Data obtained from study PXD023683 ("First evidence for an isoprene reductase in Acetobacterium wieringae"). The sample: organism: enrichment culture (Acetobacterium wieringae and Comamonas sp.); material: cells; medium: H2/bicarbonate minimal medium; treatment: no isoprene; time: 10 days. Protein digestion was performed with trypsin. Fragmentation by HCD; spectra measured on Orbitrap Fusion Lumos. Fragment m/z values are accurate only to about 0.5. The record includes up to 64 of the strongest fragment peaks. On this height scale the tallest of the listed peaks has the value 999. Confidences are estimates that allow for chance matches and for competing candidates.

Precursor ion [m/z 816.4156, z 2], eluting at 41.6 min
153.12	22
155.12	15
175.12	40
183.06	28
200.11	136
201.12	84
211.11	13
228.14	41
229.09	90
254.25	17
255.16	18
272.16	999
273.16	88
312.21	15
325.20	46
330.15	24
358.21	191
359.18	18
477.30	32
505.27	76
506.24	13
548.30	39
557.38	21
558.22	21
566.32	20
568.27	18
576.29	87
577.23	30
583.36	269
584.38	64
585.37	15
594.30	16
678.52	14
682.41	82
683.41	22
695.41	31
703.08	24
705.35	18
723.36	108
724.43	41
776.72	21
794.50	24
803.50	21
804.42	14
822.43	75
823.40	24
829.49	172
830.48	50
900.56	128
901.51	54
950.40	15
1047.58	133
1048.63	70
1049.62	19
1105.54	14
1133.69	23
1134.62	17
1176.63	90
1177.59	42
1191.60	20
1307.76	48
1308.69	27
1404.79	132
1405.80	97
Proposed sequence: NLPMEFAFVPVDPR, probability 0.99
Modified residues: none
Elemental formula: C76H114N18O20S
Monoisotopic mass: 1630.8177 Da
Cleavages seen: 10 of 13
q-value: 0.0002
Order not shown by the fragments: N1-L2, P10-D12
Annotation:
153.12	22 = n/a
155.12	15 = n/a
175.12	40 = y1
183.06	28 = n/a
200.11	136 = a2
201.12	84 = n/a
211.11	13 = b2-NH3
228.14	41 = b2
229.09	90 = n/a
254.25	17 = n/a
255.16	18 = n/a
272.16	999 = y2
273.16	88 = n/a
312.21	15 = n/a
325.20	46 = b3
330.15	24 = n/a
358.21	191 = n/a
359.18	18 = n/a
477.30	32 = n/a
505.27	76 = n/a
506.24	13 = n/a
548.30	39 = n/a
557.38	21 = a5
558.22	21 = n/a
566.32	20 = y5-NH3
568.27	18 = b5-NH3
576.29	87 = n/a
577.23	30 = n/a
583.36	269 = y5
584.38	64 = y5 isotope
585.37	15 = n/a
594.30	16 = n/a
678.52	14 = n/a
682.41	82 = y6
683.41	22 = y6 isotope
695.41	31 = n/a
703.08	24 = y12++
705.35	18 = n/a
723.36	108 = n/a
724.43	41 = n/a
776.72	21 = n/a
794.50	24 = n/a
803.50	21 = b7
804.42	14 = b7 isotope
822.43	75 = n/a
823.40	24 = n/a
829.49	172 = y7
830.48	50 = y7 isotope
900.56	128 = y8
901.51	54 = y8 isotope
950.40	15 = n/a
1047.58	133 = y9
1048.63	70 = y9 isotope
1049.62	19 = n/a
1105.54	14 = n/a
1133.69	23 = n/a
1134.62	17 = n/a
1176.63	90 = y10
1177.59	42 = y10 isotope
1191.60	20 = n/a
1307.76	48 = y11
1308.69	27 = y11 isotope
1404.79	132 = y12
1405.80	97 = y12 isotope